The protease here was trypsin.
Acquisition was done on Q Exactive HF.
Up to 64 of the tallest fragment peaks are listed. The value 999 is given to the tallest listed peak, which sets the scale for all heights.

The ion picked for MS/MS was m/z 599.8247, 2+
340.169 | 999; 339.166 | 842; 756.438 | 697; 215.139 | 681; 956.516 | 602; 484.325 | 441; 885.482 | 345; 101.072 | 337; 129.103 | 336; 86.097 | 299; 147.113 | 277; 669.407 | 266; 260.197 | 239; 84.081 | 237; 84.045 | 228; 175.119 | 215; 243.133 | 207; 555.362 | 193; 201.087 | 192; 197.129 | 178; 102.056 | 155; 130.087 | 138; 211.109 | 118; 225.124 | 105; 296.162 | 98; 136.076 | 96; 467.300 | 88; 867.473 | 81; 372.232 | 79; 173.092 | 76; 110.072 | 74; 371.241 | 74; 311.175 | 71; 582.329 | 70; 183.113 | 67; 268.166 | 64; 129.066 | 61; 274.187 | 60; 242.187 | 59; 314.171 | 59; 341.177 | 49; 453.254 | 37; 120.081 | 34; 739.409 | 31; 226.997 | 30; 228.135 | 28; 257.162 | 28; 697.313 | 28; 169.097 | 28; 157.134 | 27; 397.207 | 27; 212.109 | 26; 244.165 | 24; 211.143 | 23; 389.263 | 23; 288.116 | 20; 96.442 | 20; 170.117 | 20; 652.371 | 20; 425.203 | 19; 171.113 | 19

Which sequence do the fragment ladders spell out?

Neutral mass 1197.635 Da (precursor m/z 599.8247, 2+).

From a start of water plus a proton (19.018), the y ions read from the C-terminal end:
y1 175.119: +156.101 = R
y2 274.187: +99.068 = V
y4 484.325: +210.138 = tentatively L/I + P, order unknown
y5 555.362: +71.037 = A
y6 669.407: +114.045 = N
y7 756.438: +87.031 = S
y8 885.482: +129.044 = E
y9 956.516: +71.034 = A
From the last y ion to the intact peptide (MH+): 242.13 = tentatively E + L/I, or K + N, order unknown

b ladder as read from the N-terminus, with a proton (1.007) as the base:
b2 243.133: +242.126 = tentatively E + L/I, or K + N, order unknown
b3 314.171: +71.038 = A

Reading, N- to C-terminus: (242.126 Da)AESNA(210.138 Da)VR (unresolved stretches are given as masses).

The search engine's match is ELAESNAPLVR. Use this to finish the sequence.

242.126: EL, 242.127 by calculation
210.138: PL, 210.137 by calculation
Peptide mass: 1197.635 Da (calculated).

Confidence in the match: 99%
Annotation: y1 (175.12), y2 (274.19), y4 (484.33), y5 (555.36), y6 (669.41), y7 (756.44), y8 (885.48), y9 (956.52), b2 (243.13), b3 (314.17), y2-17 (257.16), y4-17 (467.30), y7-17 (739.41), y8-18 (867.47), b2-18 (225.12), b3-18 (296.16), b4-18 (425.20), b7-18 (697.31), a1 (102.06), a2 (215.14), int(AP) (169.10), int(AE-28) (173.09), int(AE) (201.09), int(PL) (211.14), immonium E-18 (84.05), immonium L/I (86.10)